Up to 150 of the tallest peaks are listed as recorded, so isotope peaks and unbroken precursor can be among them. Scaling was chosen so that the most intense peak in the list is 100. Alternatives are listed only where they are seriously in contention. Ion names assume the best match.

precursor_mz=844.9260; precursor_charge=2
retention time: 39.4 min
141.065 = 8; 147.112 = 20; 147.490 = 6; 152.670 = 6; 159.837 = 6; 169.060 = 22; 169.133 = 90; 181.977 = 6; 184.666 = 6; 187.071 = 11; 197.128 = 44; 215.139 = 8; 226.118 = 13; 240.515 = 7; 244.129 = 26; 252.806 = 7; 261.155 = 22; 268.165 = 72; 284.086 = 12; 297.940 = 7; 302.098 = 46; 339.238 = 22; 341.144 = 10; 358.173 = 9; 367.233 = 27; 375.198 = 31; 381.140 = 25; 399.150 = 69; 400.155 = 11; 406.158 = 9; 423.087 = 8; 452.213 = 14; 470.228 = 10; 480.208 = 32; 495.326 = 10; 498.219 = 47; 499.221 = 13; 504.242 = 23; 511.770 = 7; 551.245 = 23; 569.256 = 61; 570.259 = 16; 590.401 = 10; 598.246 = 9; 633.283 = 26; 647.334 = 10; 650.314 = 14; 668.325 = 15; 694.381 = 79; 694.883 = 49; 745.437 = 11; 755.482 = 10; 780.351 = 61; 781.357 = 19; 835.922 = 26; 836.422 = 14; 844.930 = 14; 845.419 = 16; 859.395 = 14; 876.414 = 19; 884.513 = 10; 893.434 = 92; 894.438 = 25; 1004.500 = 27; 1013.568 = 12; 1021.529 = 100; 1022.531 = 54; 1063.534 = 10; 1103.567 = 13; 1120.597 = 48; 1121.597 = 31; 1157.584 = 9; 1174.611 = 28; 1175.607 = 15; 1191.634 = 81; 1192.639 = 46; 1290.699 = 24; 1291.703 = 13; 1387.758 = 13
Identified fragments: y1 (147.112); b2-H2O (169.060); int PV-CO (169.133); b2 (187.071); int PV (197.128); y2-NH3 (244.129); y2 (261.155); int PVA (268.165); b3-H2O (284.086); b3 (302.098); y3-NH3 (358.173); int PVAV (367.233); y3 (375.198); b4-H2O (381.140); b4 (399.150); b4 iso1 (400.155); int FEE (406.158); b5-H2O (480.208); int PVAVK (495.326); b5 (498.219); b5 iso1 (499.221); y4 (504.242); b6-H2O (551.245); b6 (569.256); b6 iso1 (570.259); y5 (633.283); b7-H2O (650.314); b7 (668.325); y12++ (694.381); y12++ iso1 (694.883); y6 (780.351); y6 iso1 (781.357); precursor-H2O++ (835.922); precursor-H2O++ iso1 (836.422); precursor++ (844.930); y7-NH3 (876.414); y7 (893.434); y7 iso1 (894.438); y8-NH3 (1004.500); y8 (1021.529); y8 iso1 (1022.531); y9-NH3 (1103.567); y9 (1120.597); y9 iso1 (1121.597); y10-NH3 (1174.611); y10-NH3 iso1 (1175.607); y10 (1191.634); y10 iso1 (1192.639); y11 (1290.699); y11 iso1 (1291.703); y12 (1387.758)
ID: [+42.0106]-SGDPVAVKLFEENNK (90%)
Modified residues: acetylation on the N-terminus
Intensity explained: 86%
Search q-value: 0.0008
Protein match: Cytochrome c, class I (Fjoh_1634, A5FJF1)
Species: Flavobacterium johnsoniae
Precursor neutral mass: 1687.837 Da
Residues the ladder does not order: S1-G2

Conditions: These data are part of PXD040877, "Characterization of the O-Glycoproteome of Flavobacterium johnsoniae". organism=Flavobacterium johnsoniae UW101. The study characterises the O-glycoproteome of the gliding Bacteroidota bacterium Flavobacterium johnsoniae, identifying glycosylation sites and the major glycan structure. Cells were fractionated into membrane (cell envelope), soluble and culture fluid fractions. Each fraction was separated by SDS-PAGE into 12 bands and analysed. Digestion of the proteins employed trypsin. Measurements were performed with Orbitrap Fusion Lumos as the instrument.